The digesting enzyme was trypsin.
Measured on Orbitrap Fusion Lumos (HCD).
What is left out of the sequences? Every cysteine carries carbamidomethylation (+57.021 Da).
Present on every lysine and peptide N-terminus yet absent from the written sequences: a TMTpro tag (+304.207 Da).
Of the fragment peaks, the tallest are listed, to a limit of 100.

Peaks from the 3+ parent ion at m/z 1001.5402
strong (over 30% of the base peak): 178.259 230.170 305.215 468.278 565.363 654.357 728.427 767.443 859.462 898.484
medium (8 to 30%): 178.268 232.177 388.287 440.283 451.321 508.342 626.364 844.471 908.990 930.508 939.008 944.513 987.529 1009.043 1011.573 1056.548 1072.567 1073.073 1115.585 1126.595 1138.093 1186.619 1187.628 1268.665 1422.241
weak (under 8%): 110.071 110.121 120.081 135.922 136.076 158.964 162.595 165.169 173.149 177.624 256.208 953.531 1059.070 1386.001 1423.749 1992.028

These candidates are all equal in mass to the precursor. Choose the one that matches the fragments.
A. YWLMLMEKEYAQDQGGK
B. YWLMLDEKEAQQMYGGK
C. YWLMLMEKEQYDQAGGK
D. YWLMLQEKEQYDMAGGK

Candidate B, YWLMLDEKEAQQMYGGK. Counting the matched b and y ions gives 9 for A, 21 for B, 9 for C and 10 for D.

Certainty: 99%
Labelled peaks:
136.076 imm Y
305.215 whole tag
440.283 a1
451.321 y1
468.278 b1
508.342 y2
565.363 y3
626.364 a2
654.357 b2
728.427 y4
767.443 b3
844.471 b8^2
859.462 y5
898.484 b4
908.990 b9^2
939.008 y11^2
944.513 b10^2
987.529 y6
1011.573 b5
1072.567 b12^2
1073.073 b12^2 isotope
1115.585 y7
1126.595 b6
1138.093 b13^2
1186.619 y8
1187.628 y8 isotope
1992.028 y12